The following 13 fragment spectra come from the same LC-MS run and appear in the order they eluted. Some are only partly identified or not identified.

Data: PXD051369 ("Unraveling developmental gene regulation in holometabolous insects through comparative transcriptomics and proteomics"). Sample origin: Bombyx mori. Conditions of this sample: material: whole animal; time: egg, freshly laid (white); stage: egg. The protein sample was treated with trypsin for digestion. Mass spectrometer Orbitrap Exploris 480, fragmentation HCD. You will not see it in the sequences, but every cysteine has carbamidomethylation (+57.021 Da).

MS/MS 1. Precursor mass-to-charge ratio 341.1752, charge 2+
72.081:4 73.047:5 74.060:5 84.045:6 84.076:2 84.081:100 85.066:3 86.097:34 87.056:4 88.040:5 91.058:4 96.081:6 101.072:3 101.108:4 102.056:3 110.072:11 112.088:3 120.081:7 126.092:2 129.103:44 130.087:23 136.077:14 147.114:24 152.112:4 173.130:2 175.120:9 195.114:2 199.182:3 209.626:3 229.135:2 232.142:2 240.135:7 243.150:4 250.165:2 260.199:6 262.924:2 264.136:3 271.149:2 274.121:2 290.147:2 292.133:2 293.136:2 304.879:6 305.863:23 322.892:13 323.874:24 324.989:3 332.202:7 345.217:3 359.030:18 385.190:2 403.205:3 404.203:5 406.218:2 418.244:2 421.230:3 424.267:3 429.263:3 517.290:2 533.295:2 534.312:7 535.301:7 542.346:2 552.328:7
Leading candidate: none found

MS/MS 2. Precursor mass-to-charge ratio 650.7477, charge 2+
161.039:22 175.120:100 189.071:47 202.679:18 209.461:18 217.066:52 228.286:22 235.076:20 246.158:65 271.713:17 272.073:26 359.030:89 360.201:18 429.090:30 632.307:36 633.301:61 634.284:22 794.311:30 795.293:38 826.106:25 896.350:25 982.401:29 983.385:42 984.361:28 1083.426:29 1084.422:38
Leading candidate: not identified

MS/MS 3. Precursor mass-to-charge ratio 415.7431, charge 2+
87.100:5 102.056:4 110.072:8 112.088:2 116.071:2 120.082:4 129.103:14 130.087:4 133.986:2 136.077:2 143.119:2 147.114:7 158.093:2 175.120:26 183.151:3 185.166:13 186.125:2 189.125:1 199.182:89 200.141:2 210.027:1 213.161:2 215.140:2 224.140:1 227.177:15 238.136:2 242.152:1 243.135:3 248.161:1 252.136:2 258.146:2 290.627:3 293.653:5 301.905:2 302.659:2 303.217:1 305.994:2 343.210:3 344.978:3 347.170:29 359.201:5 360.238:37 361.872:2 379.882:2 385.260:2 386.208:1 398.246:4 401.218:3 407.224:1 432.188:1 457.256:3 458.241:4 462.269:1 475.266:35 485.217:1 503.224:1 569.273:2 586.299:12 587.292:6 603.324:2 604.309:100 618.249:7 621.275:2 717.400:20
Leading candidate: LIEDGKR
Estimated probability: 95%
Marked peaks:
87.100 5 unassigned
102.056 4 imm E
110.072 8 unassigned
112.088 2 imm R-NH3
116.071 2 unassigned
120.082 4 unassigned
129.103 14 unassigned
130.087 4 unassigned
133.986 2 unassigned
136.077 2 unassigned
143.119 2 unassigned
147.114 7 unassigned
158.093 2 y1-NH3
175.120 26 y1
183.151 3 unassigned
185.166 13 unassigned
186.125 2 internal-GK
189.125 1 unassigned
199.182 89 a2
200.141 2 unassigned
210.027 1 unassigned
213.161 2 unassigned
215.140 2 internal-IE-CO
224.140 1 unassigned
227.177 15 b2
238.136 2 y4²⁺
242.152 1 unassigned
243.135 3 internal-IE
248.161 1 unassigned
252.136 2 unassigned
258.146 2 unassigned
290.627 3 unassigned
293.653 5 y5-H2O²⁺
301.905 2 unassigned
302.659 2 y5²⁺
303.217 1 y2
305.994 2 unassigned
343.210 3 y3-NH3
344.978 3 unassigned
347.170 29 unassigned
359.201 5 y6²⁺
360.238 37 y3
361.872 2 unassigned
379.882 2 unassigned
385.260 2 unassigned
386.208 1 unassigned
398.246 4 unassigned
401.218 3 unassigned
407.224 1 unassigned
432.188 1 unassigned
457.256 3 y4-H2O
458.241 4 y4-NH3
462.269 1 unassigned
475.266 35 y4
485.217 1 unassigned
503.224 1 unassigned
569.273 2 unassigned
586.299 12 y5-H2O
587.292 6 unassigned
603.324 2 unassigned
604.309 100 y5
618.249 7 unassigned
621.275 2 unassigned
717.400 20 y6

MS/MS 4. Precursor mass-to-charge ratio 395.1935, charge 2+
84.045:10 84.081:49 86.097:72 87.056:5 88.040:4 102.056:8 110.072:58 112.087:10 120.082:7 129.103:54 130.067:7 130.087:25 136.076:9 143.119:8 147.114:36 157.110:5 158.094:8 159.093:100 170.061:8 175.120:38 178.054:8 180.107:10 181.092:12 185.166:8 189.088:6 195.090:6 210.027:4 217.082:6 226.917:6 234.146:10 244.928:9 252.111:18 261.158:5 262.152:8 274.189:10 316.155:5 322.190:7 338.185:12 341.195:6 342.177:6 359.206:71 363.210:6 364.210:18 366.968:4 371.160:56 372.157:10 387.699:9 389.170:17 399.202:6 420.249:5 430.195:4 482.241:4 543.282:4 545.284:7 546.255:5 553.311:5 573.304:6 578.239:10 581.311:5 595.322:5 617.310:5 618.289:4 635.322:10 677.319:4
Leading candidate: none found

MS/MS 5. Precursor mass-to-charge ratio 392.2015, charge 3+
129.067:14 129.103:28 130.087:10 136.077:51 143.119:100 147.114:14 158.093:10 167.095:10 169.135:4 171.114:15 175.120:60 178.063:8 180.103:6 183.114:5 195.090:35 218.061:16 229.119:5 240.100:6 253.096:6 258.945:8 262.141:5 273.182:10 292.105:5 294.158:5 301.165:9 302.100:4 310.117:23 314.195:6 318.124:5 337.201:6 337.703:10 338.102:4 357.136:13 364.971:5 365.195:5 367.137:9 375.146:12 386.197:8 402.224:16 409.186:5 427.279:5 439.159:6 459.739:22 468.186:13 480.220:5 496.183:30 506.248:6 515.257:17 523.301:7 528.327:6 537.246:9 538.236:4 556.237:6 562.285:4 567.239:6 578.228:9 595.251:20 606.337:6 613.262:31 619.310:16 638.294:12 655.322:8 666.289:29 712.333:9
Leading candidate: QQDEETLRR
Estimated probability: 95%
Marked peaks:
129.067 14 unassigned
129.103 28 unassigned
130.087 10 unassigned
136.077 51 unassigned
143.119 100 unassigned
147.114 14 unassigned
158.093 10 y1-NH3
167.095 10 unassigned
169.135 4 unassigned
171.114 15 unassigned
175.120 60 y1
178.063 8 unassigned
180.103 6 unassigned
183.114 5 unassigned
195.090 35 unassigned
218.061 16 unassigned
229.119 5 unassigned
240.100 6 b2-NH3
253.096 6 unassigned
258.945 8 unassigned
262.141 5 unassigned
273.182 10 y4²⁺
292.105 5 unassigned
294.158 5 unassigned
301.165 9 unassigned
302.100 4 unassigned
310.117 23 unassigned
314.195 6 y2-NH3
318.124 5 unassigned
337.201 6 unassigned
337.703 10 y5²⁺
338.102 4 unassigned
357.136 13 unassigned
364.971 5 unassigned
365.195 5 unassigned
367.137 9 unassigned
375.146 12 unassigned
386.197 8 parent-H2O³⁺
402.224 16 y6²⁺
409.186 5 unassigned
427.279 5 y3-NH3
439.159 6 unassigned
459.739 22 y7²⁺
468.186 13 unassigned
480.220 5 unassigned
496.183 30 unassigned
506.248 6 unassigned
515.257 17 y8-NH3²⁺
523.301 7 unassigned
528.327 6 y4-NH3
537.246 9 unassigned
538.236 4 unassigned
556.237 6 unassigned
562.285 4 unassigned
567.239 6 unassigned
578.228 9 unassigned
595.251 20 unassigned
606.337 6 unassigned
613.262 31 unassigned
619.310 16 unassigned
638.294 12 unassigned
655.322 8 unassigned
666.289 29 unassigned
712.333 9 unassigned

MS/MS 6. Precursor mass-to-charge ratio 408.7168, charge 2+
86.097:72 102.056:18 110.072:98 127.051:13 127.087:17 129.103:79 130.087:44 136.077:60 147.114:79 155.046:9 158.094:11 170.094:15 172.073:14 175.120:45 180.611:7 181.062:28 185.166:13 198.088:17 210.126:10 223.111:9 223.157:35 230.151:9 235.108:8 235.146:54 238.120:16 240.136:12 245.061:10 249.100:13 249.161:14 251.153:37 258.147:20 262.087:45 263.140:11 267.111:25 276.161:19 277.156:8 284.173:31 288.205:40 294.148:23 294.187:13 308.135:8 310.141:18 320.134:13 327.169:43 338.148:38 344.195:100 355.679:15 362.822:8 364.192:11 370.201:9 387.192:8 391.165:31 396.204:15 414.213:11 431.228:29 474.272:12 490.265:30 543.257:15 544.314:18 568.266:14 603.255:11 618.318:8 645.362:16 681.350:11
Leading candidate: (pyro)-QKSSDIR
Estimated probability: 30%
Marked peaks:
86.097 72 imm L/I
102.056 18 unassigned
110.072 98 unassigned
127.051 13 unassigned
127.087 17 unassigned
129.103 79 unassigned
130.087 44 unassigned
136.077 60 unassigned
147.114 79 unassigned
155.046 9 unassigned
158.094 11 y1-NH3
170.094 15 unassigned
172.073 14 unassigned
175.120 45 y1
180.611 7 unassigned
181.062 28 unassigned
185.166 13 unassigned
198.088 17 unassigned
210.126 10 unassigned
223.111 9 b2-NH3
223.157 35 unassigned
230.151 9 unassigned
235.108 8 unassigned
235.146 54 unassigned
238.120 16 unassigned
240.136 12 b2
245.061 10 unassigned
249.100 13 unassigned
249.161 14 unassigned
251.153 37 unassigned
258.147 20 unassigned
262.087 45 unassigned
263.140 11 unassigned
267.111 25 unassigned
276.161 19 unassigned
277.156 8 unassigned
284.173 31 unassigned
288.205 40 y2
294.148 23 unassigned
294.187 13 unassigned
308.135 8 unassigned
310.141 18 b3-NH3
320.134 13 unassigned
327.169 43 b3
338.148 38 unassigned
344.195 100 y6-H2O²⁺
355.679 15 unassigned
362.822 8 unassigned
364.192 11 unassigned
370.201 9 unassigned
387.192 8 unassigned
391.165 31 unassigned
396.204 15 unassigned
414.213 11 unassigned
431.228 29 unassigned
474.272 12 unassigned
490.265 30 y4
543.257 15 unassigned
544.314 18 unassigned
568.266 14 unassigned
603.255 11 unassigned
618.318 8 unassigned
645.362 16 unassigned
681.350 11 unassigned

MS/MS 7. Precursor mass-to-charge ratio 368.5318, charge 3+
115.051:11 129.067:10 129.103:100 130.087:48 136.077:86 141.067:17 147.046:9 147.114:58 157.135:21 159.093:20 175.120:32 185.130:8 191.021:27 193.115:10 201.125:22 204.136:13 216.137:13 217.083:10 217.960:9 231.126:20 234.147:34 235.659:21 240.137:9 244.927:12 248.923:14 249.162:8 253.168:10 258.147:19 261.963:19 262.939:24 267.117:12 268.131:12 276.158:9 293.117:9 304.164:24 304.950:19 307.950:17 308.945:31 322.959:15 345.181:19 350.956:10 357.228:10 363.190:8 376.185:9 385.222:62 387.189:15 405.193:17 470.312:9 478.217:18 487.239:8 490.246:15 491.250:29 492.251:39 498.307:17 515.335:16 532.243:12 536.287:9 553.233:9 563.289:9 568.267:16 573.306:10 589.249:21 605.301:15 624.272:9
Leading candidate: IRDLQDESK
Estimated probability: 90%
Marked peaks:
115.051 11 unassigned
129.067 10 unassigned
129.103 100 y1-H2O
130.087 48 y1-NH3
136.077 86 unassigned
141.067 17 unassigned
147.046 9 unassigned
147.114 58 y1
157.135 21 unassigned
159.093 20 unassigned
175.120 32 unassigned
185.130 8 unassigned
191.021 27 unassigned
193.115 10 b3²⁺
201.125 22 unassigned
204.136 13 unassigned
216.137 13 y2-H2O
217.083 10 unassigned
217.960 9 unassigned
231.126 20 unassigned
234.147 34 y2
235.659 21 unassigned
240.137 9 unassigned
244.927 12 unassigned
248.923 14 unassigned
249.162 8 unassigned
253.168 10 b2-NH3
258.147 19 unassigned
261.963 19 unassigned
262.939 24 unassigned
267.117 12 unassigned
268.131 12 unassigned
276.158 9 unassigned
293.117 9 unassigned
304.164 24 unassigned
304.950 19 unassigned
307.950 17 unassigned
308.945 31 unassigned
322.959 15 unassigned
345.181 19 y3-H2O
350.956 10 unassigned
357.228 10 a3
363.190 8 y3
376.185 9 unassigned
385.222 62 b3
387.189 15 unassigned
405.193 17 unassigned
470.312 9 a4
478.217 18 y4
487.239 8 y8-NH3²⁺
490.246 15 unassigned
491.250 29 unassigned
492.251 39 unassigned
498.307 17 b4
515.335 16 unassigned
532.243 12 unassigned
536.287 9 unassigned
553.233 9 unassigned
563.289 9 unassigned
568.267 16 unassigned
573.306 10 unassigned
589.249 21 y5-NH3
605.301 15 unassigned
624.272 9 unassigned

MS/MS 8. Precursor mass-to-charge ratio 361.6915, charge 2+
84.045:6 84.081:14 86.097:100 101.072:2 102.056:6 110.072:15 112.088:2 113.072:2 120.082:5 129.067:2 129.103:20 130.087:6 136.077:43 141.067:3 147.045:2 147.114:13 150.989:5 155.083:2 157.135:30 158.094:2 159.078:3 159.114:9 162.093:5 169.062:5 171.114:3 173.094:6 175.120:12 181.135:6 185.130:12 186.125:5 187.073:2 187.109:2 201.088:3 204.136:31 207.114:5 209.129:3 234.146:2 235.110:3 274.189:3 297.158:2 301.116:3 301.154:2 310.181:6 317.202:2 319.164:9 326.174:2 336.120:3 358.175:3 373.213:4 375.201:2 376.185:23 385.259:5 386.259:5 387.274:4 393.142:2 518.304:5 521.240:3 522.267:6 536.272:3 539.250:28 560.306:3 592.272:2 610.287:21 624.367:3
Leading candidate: no reliable match

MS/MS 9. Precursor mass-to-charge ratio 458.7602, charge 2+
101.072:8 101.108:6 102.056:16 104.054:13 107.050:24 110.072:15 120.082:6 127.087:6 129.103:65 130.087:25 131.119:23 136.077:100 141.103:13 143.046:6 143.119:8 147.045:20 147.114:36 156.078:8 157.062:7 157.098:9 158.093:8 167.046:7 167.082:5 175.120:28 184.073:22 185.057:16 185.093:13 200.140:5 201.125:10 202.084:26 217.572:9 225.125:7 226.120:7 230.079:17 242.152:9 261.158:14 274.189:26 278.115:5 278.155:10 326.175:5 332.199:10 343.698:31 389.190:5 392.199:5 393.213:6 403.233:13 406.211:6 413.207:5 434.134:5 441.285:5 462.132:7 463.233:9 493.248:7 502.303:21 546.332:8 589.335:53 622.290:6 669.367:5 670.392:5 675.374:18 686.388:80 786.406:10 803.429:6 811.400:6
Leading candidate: LQETLANK
Estimated probability: 90%
Marked peaks:
101.072 8 imm Q
101.108 6 imm K
102.056 16 imm E
104.054 13 unassigned
107.050 24 unassigned
110.072 15 unassigned
120.082 6 unassigned
127.087 6 unassigned
129.103 65 y1-H2O
130.087 25 y1-NH3
131.119 23 unassigned
136.077 100 unassigned
141.103 13 unassigned
143.046 6 unassigned
143.119 8 unassigned
147.045 20 unassigned
147.114 36 y1
156.078 8 unassigned
157.062 7 unassigned
157.098 9 unassigned
158.093 8 unassigned
167.046 7 unassigned
167.082 5 unassigned
175.120 28 unassigned
184.073 22 unassigned
185.057 16 unassigned
185.093 13 unassigned
200.140 5 unassigned
201.125 10 unassigned
202.084 26 unassigned
217.572 9 unassigned
225.125 7 b2-NH3
226.120 7 unassigned
230.079 17 unassigned
242.152 9 b2
261.158 14 y2
274.189 26 unassigned
278.115 5 unassigned
278.155 10 unassigned
326.175 5 unassigned
332.199 10 y3
343.698 31 unassigned
389.190 5 unassigned
392.199 5 unassigned
393.213 6 y7-H2O²⁺
403.233 13 unassigned
406.211 6 unassigned
413.207 5 unassigned
434.134 5 unassigned
441.285 5 unassigned
462.132 7 unassigned
463.233 9 unassigned
493.248 7 unassigned
502.303 21 unassigned
546.332 8 y5
589.335 53 unassigned
622.290 6 unassigned
669.367 5 unassigned
670.392 5 unassigned
675.374 18 y6
686.388 80 unassigned
786.406 10 y7-NH3
803.429 6 y7
811.400 6 unassigned

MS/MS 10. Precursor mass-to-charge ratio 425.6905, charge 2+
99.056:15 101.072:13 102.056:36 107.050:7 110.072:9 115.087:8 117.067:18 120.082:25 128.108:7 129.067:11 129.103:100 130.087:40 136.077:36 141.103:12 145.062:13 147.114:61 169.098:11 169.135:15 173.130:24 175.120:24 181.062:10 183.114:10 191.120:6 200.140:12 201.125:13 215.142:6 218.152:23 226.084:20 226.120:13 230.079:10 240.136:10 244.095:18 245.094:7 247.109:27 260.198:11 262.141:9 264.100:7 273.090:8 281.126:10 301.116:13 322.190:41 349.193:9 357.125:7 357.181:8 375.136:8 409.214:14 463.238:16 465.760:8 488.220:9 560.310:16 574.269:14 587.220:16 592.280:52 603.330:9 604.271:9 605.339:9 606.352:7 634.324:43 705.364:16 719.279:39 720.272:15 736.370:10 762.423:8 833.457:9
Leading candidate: unidentified

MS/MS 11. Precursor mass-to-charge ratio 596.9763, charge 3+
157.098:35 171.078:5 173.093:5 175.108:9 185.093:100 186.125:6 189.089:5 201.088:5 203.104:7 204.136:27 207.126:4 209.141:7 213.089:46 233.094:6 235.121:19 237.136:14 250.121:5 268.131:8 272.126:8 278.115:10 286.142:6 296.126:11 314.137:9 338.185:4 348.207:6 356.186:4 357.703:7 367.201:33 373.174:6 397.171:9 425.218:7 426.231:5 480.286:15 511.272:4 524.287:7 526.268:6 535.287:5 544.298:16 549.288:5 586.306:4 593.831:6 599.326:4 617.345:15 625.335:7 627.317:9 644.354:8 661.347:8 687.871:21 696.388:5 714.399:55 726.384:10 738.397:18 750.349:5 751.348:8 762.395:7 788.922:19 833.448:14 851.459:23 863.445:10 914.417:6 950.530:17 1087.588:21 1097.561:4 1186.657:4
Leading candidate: none found

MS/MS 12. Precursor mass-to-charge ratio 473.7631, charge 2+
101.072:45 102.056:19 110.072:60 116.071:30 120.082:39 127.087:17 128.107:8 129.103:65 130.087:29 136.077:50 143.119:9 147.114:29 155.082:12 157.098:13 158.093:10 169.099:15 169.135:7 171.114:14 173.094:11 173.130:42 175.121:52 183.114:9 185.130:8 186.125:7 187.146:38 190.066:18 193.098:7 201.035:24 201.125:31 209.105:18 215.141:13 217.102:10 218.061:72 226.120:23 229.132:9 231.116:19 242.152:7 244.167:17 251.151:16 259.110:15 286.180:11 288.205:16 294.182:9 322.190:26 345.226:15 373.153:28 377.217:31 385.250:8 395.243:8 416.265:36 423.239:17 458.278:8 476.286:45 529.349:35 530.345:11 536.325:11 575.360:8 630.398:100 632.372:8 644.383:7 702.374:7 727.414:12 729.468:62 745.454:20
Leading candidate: GCVTLAVAR
Estimated probability: 98%
Marked peaks:
101.072 45 unassigned
102.056 19 unassigned
110.072 60 unassigned
116.071 30 unassigned
120.082 39 unassigned
127.087 17 unassigned
128.107 8 unassigned
129.103 65 unassigned
130.087 29 unassigned
136.077 50 unassigned
143.119 9 unassigned
147.114 29 unassigned
155.082 12 unassigned
157.098 13 unassigned
158.093 10 y1-NH3
169.099 15 unassigned
169.135 7 unassigned
171.114 14 unassigned
173.094 11 unassigned
173.130 42 unassigned
175.121 52 y1
183.114 9 unassigned
185.130 8 unassigned
186.125 7 unassigned
187.146 38 unassigned
190.066 18 a2
193.098 7 unassigned
201.035 24 unassigned
201.125 31 unassigned
209.105 18 unassigned
215.141 13 unassigned
217.102 10 unassigned
218.061 72 b2
226.120 23 unassigned
229.132 9 y2-NH3
231.116 19 unassigned
242.152 7 internal-AVA
244.167 17 unassigned
251.151 16 unassigned
259.110 15 unassigned
286.180 11 internal-TLA
288.205 16 unassigned
294.182 9 unassigned
322.190 26 unassigned
345.226 15 y3
373.153 28 unassigned
377.217 31 unassigned
385.250 8 internal-VTLA
395.243 8 unassigned
416.265 36 y4
423.239 17 unassigned
458.278 8 unassigned
476.286 45 unassigned
529.349 35 y5
530.345 11 unassigned
536.325 11 unassigned
575.360 8 unassigned
630.398 100 y6
632.372 8 unassigned
644.383 7 unassigned
702.374 7 unassigned
727.414 12 unassigned
729.468 62 y7
745.454 20 unassigned

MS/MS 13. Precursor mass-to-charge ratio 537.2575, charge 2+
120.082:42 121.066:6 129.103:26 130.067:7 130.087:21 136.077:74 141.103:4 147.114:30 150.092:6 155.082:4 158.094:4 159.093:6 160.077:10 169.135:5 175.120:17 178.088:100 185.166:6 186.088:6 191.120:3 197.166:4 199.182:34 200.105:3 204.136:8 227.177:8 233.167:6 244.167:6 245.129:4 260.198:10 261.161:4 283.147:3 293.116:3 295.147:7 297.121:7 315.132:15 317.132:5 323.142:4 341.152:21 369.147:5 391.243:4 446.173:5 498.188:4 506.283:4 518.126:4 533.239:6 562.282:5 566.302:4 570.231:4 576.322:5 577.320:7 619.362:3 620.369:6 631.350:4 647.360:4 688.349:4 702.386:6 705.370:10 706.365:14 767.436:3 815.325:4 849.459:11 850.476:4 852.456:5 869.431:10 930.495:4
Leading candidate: unidentified